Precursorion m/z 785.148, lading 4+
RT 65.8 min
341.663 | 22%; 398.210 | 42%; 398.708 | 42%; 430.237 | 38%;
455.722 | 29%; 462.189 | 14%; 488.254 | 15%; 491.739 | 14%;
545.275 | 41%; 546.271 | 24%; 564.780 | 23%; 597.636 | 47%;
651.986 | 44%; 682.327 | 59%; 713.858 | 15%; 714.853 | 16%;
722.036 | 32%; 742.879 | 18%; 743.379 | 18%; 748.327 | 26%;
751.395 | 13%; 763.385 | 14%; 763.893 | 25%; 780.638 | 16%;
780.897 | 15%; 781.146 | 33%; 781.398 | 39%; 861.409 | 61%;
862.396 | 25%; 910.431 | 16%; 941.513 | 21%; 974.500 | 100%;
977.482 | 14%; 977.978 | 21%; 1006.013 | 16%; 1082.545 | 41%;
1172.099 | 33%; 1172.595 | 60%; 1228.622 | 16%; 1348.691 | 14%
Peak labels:
430.24: y4
545.28: y5
682.33: y6
341.66: y6++
398.21: y7++
910.43: y8
455.72: y8++
564.78: y10++
713.86: y13++
763.39: y14++
597.64: y16+++
977.48: y17++
651.99: y17+++
1082.55: y19++
722.04: y19+++
748.33: b5
861.41: b6
974.50: b7
742.88: b11++
941.51: b15++
743.38: b18+++
1172.10: b19++
1228.62: b20++
780.64: prec-H2O++++
780.90: prec-NH3++++
398.71: y7++ isotope
763.89: y14++ isotope
781.15: prec-NH3++++ isotope
781.40: prec-NH3++++ 2nd isotope
977.98: y17++ isotope
1172.60: b19++ isotope
Assignment: [Carbamidomethyl]-EREEFLIPIYHQVAVQFADLHDTPGR
Confidence: less likely
Next best: E[Carbamidomethyl]REEFLIPIYHQVAVQFADLHDTPGR [less likely]; EREE[Carbamidomethyl]FLIPIYHQVAVQFADLHDTPGR [less likely]; ERE[Carbamidomethyl]EFLIPIYHQVAVQFADLHDTPGR [less likely]
Measured neutral mass: 3136.563 Da

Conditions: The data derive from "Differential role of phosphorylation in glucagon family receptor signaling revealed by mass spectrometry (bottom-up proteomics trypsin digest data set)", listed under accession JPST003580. The specimen is from Homo sapiens. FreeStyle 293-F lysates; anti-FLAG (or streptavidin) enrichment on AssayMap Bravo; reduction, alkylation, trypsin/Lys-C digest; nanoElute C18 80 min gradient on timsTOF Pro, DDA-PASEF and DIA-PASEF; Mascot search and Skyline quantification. Peptides were produced with trypsin as the protease.